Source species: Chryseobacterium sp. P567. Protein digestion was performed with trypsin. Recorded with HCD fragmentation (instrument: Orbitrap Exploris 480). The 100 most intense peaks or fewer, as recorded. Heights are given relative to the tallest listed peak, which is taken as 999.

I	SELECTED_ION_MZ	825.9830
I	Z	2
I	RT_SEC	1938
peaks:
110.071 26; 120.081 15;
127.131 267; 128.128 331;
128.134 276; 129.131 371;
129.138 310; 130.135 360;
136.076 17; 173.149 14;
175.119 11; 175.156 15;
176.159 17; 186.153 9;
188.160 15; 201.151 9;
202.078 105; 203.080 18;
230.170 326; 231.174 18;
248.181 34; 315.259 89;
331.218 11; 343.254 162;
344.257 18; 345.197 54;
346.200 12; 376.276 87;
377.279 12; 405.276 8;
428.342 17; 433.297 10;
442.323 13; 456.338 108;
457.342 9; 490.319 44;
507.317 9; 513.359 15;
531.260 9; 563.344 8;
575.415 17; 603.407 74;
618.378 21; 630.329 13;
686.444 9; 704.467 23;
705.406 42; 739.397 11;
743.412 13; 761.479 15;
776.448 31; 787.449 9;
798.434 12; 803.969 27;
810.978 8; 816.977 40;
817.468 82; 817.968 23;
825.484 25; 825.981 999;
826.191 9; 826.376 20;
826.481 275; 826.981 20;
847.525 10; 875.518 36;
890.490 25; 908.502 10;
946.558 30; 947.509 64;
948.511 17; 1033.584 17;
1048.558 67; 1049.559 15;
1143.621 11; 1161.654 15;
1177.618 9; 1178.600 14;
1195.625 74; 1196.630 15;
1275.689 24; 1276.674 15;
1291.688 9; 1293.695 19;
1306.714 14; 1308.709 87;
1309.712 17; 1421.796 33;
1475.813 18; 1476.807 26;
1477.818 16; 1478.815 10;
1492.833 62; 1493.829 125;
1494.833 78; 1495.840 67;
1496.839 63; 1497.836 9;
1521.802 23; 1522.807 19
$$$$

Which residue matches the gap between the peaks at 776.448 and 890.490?
Peak-to-peak difference 114.042; matches asparagine (N), residue mass 114.043.

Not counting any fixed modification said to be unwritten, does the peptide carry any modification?
Yes. Modification entry: a TMT 6/10/11-plex tag on the N-terminus and a TMT 6/10/11-plex tag on K11.

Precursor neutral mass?
Using (m/z − 1.00728) × 2, the mass is 1649.951 Da.

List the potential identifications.
[TMT6plex]-LLFTGNASQNK[TMT6plex] [0.99]

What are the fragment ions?
| m/z | ion |
|---|---|
| 376.276 | y1 |
| 490.319 | y2 |
| 618.378 | y3 |
| 705.406 | y4 |
| 776.448 | y5 |
| 890.490 | y6 |
| 947.509 | y7 |
| 1048.558 | y8 |
| 1195.625 | y9 |
| 1308.709 | y10 |
| 343.254 | b1 |
| 456.338 | b2 |
| 603.407 | b3 |
| 761.479 | b5 |
| 875.518 | b6 |
| 946.558 | b7 |
| 1033.584 | b8 |
| 1161.654 | b9 |
| 1275.689 | b10 |
| 1177.618 | y9-H2O |
| 1178.600 | y9-NH3 |
| 1291.688 | y10-NH3 |
| 686.444 | b4-H2O |
| 315.259 | a1 |
| 428.342 | a2 |
| 575.415 | a3 |
| 847.525 | a6 |
| 816.977 | p-H2O^2 |
| 817.468 | p-NH3^2 |
| 825.981 | p^2 |
| 120.081 | imm F |
| 230.170 | cleaved tag |
| 127.131 | tag reporter |
| 128.128 | tag reporter |
| 128.134 | tag reporter |
| 129.131 | tag reporter |
| 129.138 | tag reporter |
| 130.135 | tag reporter |
| 231.174 | cleaved tag 13C |
| 344.257 | b1 13C |
| 377.279 | y1 13C |
| 457.342 | b2 13C |
| 817.968 | p-NH3^2 13C |
| 826.481 | p^2 13C |
| 826.981 | p^2 13C2 |
| 948.511 | y7 13C |
| 1049.559 | y8 13C |
| 1196.630 | y9 13C |
| 1309.712 | y10 13C |

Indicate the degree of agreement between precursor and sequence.
The calculated value is m/z 825.9826, and the resulting error is +0.5 ppm.